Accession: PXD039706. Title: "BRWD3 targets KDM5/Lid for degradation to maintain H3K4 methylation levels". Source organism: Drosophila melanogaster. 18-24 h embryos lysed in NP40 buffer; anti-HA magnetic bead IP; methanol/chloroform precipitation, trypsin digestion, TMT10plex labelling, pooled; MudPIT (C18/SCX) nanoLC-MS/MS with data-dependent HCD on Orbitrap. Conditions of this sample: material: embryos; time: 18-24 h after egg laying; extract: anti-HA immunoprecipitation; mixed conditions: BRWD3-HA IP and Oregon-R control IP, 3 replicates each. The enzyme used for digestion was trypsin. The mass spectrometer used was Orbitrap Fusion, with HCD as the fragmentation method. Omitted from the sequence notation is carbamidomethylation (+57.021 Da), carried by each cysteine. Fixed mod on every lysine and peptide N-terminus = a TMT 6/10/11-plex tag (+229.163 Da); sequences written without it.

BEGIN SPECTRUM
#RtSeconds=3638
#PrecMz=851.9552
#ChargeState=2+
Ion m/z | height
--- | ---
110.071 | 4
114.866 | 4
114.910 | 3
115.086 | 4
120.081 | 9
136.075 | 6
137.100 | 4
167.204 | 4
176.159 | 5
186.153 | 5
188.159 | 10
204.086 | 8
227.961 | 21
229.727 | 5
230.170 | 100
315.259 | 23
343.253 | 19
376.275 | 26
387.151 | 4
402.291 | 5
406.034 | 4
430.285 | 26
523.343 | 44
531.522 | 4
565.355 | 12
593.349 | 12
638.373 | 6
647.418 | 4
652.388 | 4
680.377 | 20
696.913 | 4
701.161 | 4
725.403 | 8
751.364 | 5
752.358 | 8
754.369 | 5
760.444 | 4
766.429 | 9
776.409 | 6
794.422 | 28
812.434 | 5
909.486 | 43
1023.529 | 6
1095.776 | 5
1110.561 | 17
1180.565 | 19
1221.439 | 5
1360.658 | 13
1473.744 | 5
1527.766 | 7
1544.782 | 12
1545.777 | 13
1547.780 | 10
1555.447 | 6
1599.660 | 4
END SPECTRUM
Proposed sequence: ISYSNPSSDFK
Match confidence: 0.99
Chemical formula: C71[13C]8H121N15[15N]2O24; Explained intensity: 72%; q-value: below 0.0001; Stretches of unproven order: none
Peak annotations: 376.275 (y1 +K), 523.343 (y2 +F), 638.373 (y3 +D), 725.403 (y4 +S), 812.434 (y5 +S), 909.486 (y6 +P), 1023.529 (y7 +N), 1110.561 (y8 +S), 1360.658 (y10 +SY), 343.253 (b1 +I), 430.285 (b2 +S), 593.349 (b3 +Y), 680.377 (b4 +S), 794.422 (b5 +N), 1180.565 (b9), 776.409 (b5-H2O), 315.259 (a1), 402.291 (a2), 565.355 (a3), 652.388 (a4), 766.429 (a5), 387.151 (int(PSSD)), 120.081 (imm. F), 136.075 (imm. Y), 230.170 (cleaved tag)